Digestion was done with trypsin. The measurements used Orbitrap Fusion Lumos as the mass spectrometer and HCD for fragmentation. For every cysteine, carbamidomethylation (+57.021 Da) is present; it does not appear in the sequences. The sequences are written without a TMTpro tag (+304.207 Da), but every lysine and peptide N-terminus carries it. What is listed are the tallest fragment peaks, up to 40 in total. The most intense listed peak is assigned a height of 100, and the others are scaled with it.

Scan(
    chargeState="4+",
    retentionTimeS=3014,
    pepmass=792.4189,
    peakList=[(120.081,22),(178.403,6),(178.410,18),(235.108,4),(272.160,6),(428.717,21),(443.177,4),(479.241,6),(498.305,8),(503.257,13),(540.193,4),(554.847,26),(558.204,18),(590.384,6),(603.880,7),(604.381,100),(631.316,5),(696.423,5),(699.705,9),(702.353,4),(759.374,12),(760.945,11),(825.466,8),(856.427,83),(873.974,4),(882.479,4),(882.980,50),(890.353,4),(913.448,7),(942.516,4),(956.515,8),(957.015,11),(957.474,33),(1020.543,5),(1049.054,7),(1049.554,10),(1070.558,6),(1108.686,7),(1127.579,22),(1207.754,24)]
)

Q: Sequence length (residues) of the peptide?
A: 24 residues.

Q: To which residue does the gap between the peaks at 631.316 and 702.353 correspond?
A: Gap of 71.037 observed, consistent with residue mass 71.037 for alanine (A).

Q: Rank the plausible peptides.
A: KEELVPSEEDFQGITPGAQGPSSR, probability 0.99

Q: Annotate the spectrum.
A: [(503.257, "y5"), (631.316, "y6 +Q"), (702.353, "y7 +A"), (759.374, "y8 +G"), (856.427, "y9 +P"), (428.717, "y9^2+"), (957.474, "y10 +T"), (479.241, "y10^2+"), (1070.558, "y11 +I"), (1127.579, "y12 +G"), (498.305, "b3^2+ +KEE"), (1108.686, "b4 +L"), (554.847, "b4^2+"), (1207.754, "b5 +V"), (604.381, "b5^2+"), (696.423, "b7^2+ +PS"), (760.945, "b8^2+ +E"), (825.466, "b9^2+ +E"), (882.980, "b10^2+ +D"), (956.515, "b11^2+ +F"), (1020.543, "b12^2+ +Q"), (1049.054, "b13^2+ +G"), (873.974, "b10-H2O^2+"), (272.160, "internal-GIT"), (443.177, "internal-PSEE"), (558.204, "internal-PSEED"), (120.081, "imm. F"), (957.015, "b11^2+ isotope"), (1049.554, "b13^2+ isotope")]

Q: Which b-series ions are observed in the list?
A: b3, b4, b5, b7, b8, b9, b10, b11, b12 and b13.

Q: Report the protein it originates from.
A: E3 ubiquitin-protein ligase BRE1B (RNF40, O75150), residues 579 to 602.

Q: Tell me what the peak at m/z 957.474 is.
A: That peak, m/z 957.474, is y10: the last 10 residues (TPGAQGPSSR), charge 1+.

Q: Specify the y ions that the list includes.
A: y5, y6, y7, y8, y9, y10, y11 and y12.